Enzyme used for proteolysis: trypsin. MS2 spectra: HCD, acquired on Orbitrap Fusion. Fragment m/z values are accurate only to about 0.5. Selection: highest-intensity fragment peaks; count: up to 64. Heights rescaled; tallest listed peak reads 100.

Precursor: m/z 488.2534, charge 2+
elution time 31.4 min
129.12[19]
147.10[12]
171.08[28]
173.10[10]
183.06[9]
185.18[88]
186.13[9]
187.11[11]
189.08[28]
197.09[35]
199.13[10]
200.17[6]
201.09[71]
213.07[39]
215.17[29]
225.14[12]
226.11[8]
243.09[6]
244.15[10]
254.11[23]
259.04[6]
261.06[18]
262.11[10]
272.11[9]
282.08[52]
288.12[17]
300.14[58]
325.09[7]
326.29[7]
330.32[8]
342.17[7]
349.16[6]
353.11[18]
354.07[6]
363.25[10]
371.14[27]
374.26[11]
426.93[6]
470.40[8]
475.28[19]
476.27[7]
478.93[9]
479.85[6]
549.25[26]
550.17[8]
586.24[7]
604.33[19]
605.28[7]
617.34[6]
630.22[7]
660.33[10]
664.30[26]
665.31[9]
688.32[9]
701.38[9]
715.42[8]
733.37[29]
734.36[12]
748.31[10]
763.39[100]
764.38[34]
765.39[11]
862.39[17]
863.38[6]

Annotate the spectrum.
147.10: y1 +K | 262.11: y2 +D | 363.25: y3 +T | 549.25: y5 +AD | 664.30: y6 +D | 763.39: y7 +V | 862.39: y8 +V | 213.07: b2 +LV | 129.12: y1-H2O | 244.15: y2-H2O | 185.18: a2 | 550.17: y5 13C | 665.31: y6 13C | 764.38: y7 13C | 863.38: y8 13C

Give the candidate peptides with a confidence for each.
LVVDADTDK - confident

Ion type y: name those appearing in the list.
y1, y2, y3, y5, y6, y7 and y8.

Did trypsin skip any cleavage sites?
No.